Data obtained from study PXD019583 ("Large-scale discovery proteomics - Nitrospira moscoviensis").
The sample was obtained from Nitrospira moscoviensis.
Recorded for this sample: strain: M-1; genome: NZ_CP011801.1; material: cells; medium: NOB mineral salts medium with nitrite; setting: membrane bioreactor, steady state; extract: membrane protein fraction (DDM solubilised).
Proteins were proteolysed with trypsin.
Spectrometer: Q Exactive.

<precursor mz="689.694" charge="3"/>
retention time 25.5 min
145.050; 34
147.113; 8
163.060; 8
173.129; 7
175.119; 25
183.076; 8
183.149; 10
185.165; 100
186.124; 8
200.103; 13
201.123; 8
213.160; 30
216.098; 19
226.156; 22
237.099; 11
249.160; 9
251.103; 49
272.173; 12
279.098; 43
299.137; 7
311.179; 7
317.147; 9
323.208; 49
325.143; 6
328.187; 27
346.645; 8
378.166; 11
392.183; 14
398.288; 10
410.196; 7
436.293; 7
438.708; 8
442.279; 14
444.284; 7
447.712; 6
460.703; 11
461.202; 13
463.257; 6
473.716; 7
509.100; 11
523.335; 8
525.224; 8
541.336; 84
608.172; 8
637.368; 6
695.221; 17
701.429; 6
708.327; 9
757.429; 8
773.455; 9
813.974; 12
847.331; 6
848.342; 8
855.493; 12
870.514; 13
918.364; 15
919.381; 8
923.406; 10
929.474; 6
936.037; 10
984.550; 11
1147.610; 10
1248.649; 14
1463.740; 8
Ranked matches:
* IVDYLSQTYEGKEPPKIS (secure, 99%)
Mods: none | Chemical formula: C94H147N21O31 | Neutral mass: 2066.060 Da | Order taken from the database: I1-V2, Y4-L5, S6-Q7, Y9-E10, G11-E13, P15-S18
Matched peaks:
mz,ion
185.165,a2
201.123,y2-H2O
213.160,b2
299.137,internal SQT-H2O
317.147,internal SQT
323.208,internal PPK
328.187,b3
378.166,internal VDY
392.183,internal DYL
436.293,internal PPKI
444.284,y4
541.336,y5
855.493,y8
1147.610,y10
1248.649,y11
1463.740,y13